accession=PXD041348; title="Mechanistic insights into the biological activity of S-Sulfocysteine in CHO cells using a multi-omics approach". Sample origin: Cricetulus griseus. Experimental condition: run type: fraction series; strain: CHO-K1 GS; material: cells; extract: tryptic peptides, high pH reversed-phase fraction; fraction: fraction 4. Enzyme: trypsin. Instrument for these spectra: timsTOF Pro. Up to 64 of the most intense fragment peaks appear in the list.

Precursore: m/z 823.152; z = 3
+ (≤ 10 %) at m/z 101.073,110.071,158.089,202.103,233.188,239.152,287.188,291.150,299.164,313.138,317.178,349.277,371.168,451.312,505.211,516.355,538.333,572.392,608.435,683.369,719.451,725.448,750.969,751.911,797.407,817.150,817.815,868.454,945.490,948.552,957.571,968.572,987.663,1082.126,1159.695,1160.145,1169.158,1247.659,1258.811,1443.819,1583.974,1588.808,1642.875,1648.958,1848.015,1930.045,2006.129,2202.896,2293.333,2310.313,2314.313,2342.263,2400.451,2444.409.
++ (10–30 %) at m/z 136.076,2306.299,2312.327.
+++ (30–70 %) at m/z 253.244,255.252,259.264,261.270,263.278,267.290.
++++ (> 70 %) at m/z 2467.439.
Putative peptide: (tmtpro)-SYQNAVLEDIFK(tmtpro)K(tmtpro)
Certainty: 90%
PTMs: a TMTpro tag on the N-terminus, a TMTpro tag on K12 and a TMTpro tag on K13 | Molecular formula: C95[13C]21H186N20[15N]6O31 | Explained intensity: 21% | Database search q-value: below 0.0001 | Residues the ladder does not order: S1-Q3, L7-E8, I10-K12
Matched peaks: p (2467.439), immonium Y (136.076), p-H2O+++ (817.150), b4 (797.407), b5 (868.454), y4++ (572.392), y1 (451.312), b3 (683.369), y5 (1258.811), y7++ (750.969), y11-NH3++ (948.552)